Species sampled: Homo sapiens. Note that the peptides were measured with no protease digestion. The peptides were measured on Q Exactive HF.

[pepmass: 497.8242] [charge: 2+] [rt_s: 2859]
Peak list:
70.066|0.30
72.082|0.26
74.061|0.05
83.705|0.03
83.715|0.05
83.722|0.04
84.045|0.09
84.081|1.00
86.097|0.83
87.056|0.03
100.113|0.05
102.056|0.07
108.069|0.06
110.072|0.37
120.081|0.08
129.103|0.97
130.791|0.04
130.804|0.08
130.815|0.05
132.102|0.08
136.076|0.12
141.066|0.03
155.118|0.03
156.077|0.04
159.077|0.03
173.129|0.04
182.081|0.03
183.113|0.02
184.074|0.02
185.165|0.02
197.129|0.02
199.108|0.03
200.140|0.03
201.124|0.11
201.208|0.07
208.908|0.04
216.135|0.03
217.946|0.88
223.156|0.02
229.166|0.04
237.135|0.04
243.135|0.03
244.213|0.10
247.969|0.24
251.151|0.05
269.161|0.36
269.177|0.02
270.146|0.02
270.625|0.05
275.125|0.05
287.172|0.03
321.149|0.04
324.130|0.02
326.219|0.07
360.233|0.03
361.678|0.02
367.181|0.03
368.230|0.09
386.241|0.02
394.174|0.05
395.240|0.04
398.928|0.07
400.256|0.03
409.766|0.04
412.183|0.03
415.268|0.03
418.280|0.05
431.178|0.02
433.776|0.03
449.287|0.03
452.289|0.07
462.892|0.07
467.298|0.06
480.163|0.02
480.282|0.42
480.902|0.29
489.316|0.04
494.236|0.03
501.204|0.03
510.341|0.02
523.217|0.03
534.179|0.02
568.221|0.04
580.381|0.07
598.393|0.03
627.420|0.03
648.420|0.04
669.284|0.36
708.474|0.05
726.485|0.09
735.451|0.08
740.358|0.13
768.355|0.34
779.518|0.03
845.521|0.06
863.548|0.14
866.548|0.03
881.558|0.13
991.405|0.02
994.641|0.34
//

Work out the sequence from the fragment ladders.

With a charge of 2+, the precursor at m/z 497.8242 amounts to 993.634 Da as a neutral molecule.

y series, read from the C-terminus, beginning at water plus a proton (19.018):
y1 132.102: +113.084 = L/I
y2 269.161: +137.059 = H
y3 368.230: +99.069 = V
y4 467.298: +99.068 = V
y5 580.381: +113.083 = L/I
y6 708.474: +128.093 = K
y7 779.518: +71.044 = A
y8 866.548: +87.030 = S
Taking the last y ion from MH+ leaves 128.09 = K

b series | from N-terminus | start H+ (1.007):
b2 216.135: +215.128 = a gap, perhaps K + S
b3 287.172: +71.037 = A
b4 415.268: +128.096 = K
b6 627.420: +212.152 = a gap, perhaps L/I + V
b7 726.485: +99.065 = V
b8 863.548: +137.063 = H
Going from the last b ion to the whole peptide (MH+ minus water): 113.08 = L/I

The matching sequence is KSAKIVVHL, which has a calculated mass of 993.634 Da. The steps do not tell L from I, so the letters chosen there are not shown by the ladders.

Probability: 0.99
Ions assigned:
y1	132.102
y2	269.161
y3	368.230
y4	467.298
y5	580.381
y6	708.474
y7	779.518
y8	866.548
y8^2	433.776
b2	216.135
b3	287.172
b4	415.268
b6	627.420
b7	726.485
b8	863.548
y2-H2O	251.151
y4-H2O	449.287
b2-NH3	199.108
b3-NH3	270.146
b5-H2O	510.341
precursor-NH3^2	489.316
precursor	994.641
SAKI internal	400.256
Imm-V	72.082
Imm-K-NH3	84.081
Imm-L/I	86.097
Imm-H	110.072